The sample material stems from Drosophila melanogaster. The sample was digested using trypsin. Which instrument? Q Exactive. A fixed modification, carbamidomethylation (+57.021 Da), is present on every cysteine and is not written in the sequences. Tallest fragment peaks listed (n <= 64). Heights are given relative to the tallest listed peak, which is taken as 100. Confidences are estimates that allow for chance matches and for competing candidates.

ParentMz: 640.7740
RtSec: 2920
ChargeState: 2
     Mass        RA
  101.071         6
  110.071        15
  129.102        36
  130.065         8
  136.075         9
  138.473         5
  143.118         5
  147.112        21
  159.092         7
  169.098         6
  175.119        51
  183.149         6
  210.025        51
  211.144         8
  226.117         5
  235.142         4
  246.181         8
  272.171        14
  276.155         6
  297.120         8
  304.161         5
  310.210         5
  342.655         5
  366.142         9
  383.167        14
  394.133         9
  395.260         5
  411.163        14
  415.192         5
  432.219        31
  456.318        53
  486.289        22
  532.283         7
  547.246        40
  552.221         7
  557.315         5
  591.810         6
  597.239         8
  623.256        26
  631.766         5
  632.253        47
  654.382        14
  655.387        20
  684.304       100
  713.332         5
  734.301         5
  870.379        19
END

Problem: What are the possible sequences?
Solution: (-17.03)-QANNWHDQER
Assignment confidence: confident

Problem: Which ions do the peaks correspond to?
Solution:
| m/z | ion |
|---|---|
| 175.119 | y1+ |
| 304.161 | y2+ |
| 432.219 | y3+ |
| 547.246 | y4+ |
| 684.304 | y5+ |
| 342.655 | y5++ |
| 870.379 | y6+ |
| 297.120 | b3+ |
| 411.163 | b4+ |
| 597.239 | b5+ |
| 734.301 | b6+ |
| 415.192 | y3-NH3+ |
| 394.133 | b4-NH3+ |
| 383.167 | a4+ |
| 631.766 | precursor-H2O++ |
| 632.253 | precursor-NH3++ |
| 101.071 | imm. Q |
| 110.071 | imm. H |
| 159.092 | imm. W |